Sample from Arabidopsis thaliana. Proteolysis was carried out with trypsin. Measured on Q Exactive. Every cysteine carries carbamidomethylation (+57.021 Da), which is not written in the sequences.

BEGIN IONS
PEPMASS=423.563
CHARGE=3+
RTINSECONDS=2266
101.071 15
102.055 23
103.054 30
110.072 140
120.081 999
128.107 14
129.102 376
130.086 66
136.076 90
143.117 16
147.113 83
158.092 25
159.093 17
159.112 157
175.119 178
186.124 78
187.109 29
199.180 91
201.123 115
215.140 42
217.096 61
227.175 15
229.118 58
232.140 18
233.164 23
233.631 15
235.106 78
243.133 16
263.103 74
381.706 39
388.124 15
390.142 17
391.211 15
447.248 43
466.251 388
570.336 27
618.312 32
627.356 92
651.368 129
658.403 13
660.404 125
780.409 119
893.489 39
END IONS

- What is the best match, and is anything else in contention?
  1. FDILEGKPHGR (confidence 0.99)

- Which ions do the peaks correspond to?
  102.055 [E immonium] | 110.072 [H immonium] | 120.081 [F immonium] | 158.092 [y1-NH3+] | 175.119 [y1+] | 186.124 [internal GK] | 199.180 [internal IL-CO] | 201.123 [internal DI-CO] | 215.140 [internal LE-CO] | 227.175 [internal IL] | 229.118 [internal DI] | 232.140 [y2+] | 233.631 [y4++] | 235.106 [a2+] | 243.133 [internal LE] | 263.103 [b2+] | 381.706 [y7-H2O++] | 447.248 [y8++] | 466.251 [y4+] | 618.312 [b5+] | 651.368 [y6+] | 780.409 [y7+] | 893.489 [y8+]

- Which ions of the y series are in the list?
  y1, y2, y4, y6, y7 and y8.